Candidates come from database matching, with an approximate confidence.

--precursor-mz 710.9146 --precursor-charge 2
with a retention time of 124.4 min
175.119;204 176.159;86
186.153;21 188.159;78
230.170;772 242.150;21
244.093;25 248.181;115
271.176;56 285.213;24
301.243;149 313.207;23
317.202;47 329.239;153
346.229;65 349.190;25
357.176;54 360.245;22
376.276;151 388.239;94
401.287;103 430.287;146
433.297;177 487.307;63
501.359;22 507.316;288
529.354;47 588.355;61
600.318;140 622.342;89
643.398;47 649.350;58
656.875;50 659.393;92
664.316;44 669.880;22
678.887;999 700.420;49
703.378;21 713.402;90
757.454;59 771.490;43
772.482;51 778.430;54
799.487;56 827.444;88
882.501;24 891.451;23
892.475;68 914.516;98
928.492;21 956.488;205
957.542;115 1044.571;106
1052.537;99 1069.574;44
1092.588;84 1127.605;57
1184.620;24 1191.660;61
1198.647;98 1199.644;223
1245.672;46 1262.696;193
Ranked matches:
* [+229.1629]-VTVNGVDMK[+229.1629] (very high)
PTMs: a TMT 6/10/11-plex tag on the N-terminus and a TMT 6/10/11-plex tag on K9 | Molecular formula: C56[13C]8H111N13[15N]2O18S | Calculated monoisotopic mass: 1419.8161 Da | Mass error: -1.0 ppm | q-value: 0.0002 | Species: Homo sapiens | Precursor neutral mass: 1419.815 Da | Order taken from the database: none
Explained peaks:
376.276,y1
507.316,y2
622.342,y3
778.430,y5
892.475,y6
1092.588,y8
329.239,b1
430.287,b2
529.354,b3
643.398,b4
700.420,b5
799.487,b6
914.516,b7
301.243,a1
501.359,a3
771.490,a6
230.170,intact tag

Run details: Species sampled: Homo sapiens. Sample details: material: lung tissue; clinical group: never-smoker lung adenocarcinoma without EGFR or ALK alteration; extract: tryptic peptides, high-pH reversed-phase fraction, global proteome; fraction: 4. Protease used: trypsin. Instrument = Q Exactive; fragmentation = HCD.